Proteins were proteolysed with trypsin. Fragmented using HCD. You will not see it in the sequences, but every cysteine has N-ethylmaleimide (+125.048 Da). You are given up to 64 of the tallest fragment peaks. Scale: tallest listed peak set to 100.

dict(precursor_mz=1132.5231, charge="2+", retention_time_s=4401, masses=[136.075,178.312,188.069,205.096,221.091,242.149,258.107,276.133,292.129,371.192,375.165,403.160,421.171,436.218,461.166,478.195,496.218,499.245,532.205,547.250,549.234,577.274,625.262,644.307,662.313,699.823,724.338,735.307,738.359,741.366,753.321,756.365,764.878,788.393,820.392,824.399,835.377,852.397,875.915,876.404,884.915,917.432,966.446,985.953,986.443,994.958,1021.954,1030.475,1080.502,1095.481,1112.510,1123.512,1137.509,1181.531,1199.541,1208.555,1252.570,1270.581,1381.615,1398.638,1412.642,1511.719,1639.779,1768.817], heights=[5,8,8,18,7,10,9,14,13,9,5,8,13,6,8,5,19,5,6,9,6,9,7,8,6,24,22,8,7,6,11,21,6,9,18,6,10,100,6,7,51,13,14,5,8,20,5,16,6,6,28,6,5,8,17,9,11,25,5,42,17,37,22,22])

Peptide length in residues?
It contains 19 residues.

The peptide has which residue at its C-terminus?
W, tryptophan.

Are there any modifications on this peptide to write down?
No.

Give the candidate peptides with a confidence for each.
  NPVEHFQPYSAQLQEYGAW (99%)

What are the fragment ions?
Y immonium at 136.075, y1 at 205.096, int. YG at 221.091, int. QL at 242.149, int. QE at 258.107, y2 at 276.133, int. YGA at 292.129, int. LQE at 371.192, int. QEY-18 at 403.160, int. QEY at 421.171, int. QEYG at 478.195, y4 at 496.218, int. PYSAQ at 547.250, b5 at 577.274, y5 at 625.262, b12^2 at 699.823, b6 at 724.338, y6-18 at 735.307, int. PVEHFQ at 738.359, y6 at 753.321, b13^2 at 756.365, b14^2 at 820.392, a7 at 824.399, b7-17 at 835.377, b7 at 852.397, b15-18^2 at 875.915, b15-17^2 at 876.404, b15^2 at 884.915, b16^2 at 966.446, b17-18^2 at 985.953, b17-17^2 at 986.443, b17^2 at 994.958, b18-17^2 at 1021.954, b18^2 at 1030.475, b9-17 at 1095.481, b9 at 1112.510, parent-18^2 at 1123.512, b10-18 at 1181.531, b10 at 1199.541, b11-18 at 1252.570, b11 at 1270.581, b12-17 at 1381.615, b12 at 1398.638, y12 at 1412.642, b13 at 1511.719, b14 at 1639.779, b15 at 1768.817

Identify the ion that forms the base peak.
At m/z 852.397: b7, corresponding to the first 7 residues (NPVEHFQ), charge 1+.

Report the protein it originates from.
RHTO0S02e02344g1_1 (RHTO0S_02e02344g, A0A061AFX6, Rhodotorula toruloides), residues 60 to 78; number of other genes with the same peptide: 2.